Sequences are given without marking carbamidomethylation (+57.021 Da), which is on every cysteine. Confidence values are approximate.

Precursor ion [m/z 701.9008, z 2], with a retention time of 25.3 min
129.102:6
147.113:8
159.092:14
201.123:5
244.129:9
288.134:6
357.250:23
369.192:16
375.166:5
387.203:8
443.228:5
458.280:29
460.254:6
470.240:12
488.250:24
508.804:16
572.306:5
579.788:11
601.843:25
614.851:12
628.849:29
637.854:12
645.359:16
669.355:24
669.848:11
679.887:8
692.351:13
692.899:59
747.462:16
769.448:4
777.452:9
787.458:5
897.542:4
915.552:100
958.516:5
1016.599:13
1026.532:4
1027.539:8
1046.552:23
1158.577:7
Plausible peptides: {"LSWTPAPRHPLK": "99%"}
PTMs: none; Molecular formula: C66H103N19O15; Mass error: -0.8 ppm; Share of listed intensity explained: 76%; Bond coverage: 8 of 11; Residues whose order the peaks leave open: P5-A6, P7-H9
Marked peaks:
915.552,y8
692.899,parent-H2O²⁺
458.280,y8²⁺
628.849,b11²⁺
601.843,y10²⁺
488.250,b4
357.250,y3
1046.552,b9
747.462,y6
369.192,b3-H2O
508.804,y9²⁺
645.359,y11²⁺
159.092,imm(W)
1016.599,y9
470.240,b4-H2O
147.113,y1
387.203,b3
129.102,y1-H2O
460.254,a4
288.134,internal WT
375.166,internal SWT
201.123,b2
572.306,b10²⁺

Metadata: Conditions of this sample: run type: standard. Spectra were acquired by HCD fragmentation. Origin: chemical peptide synthesis.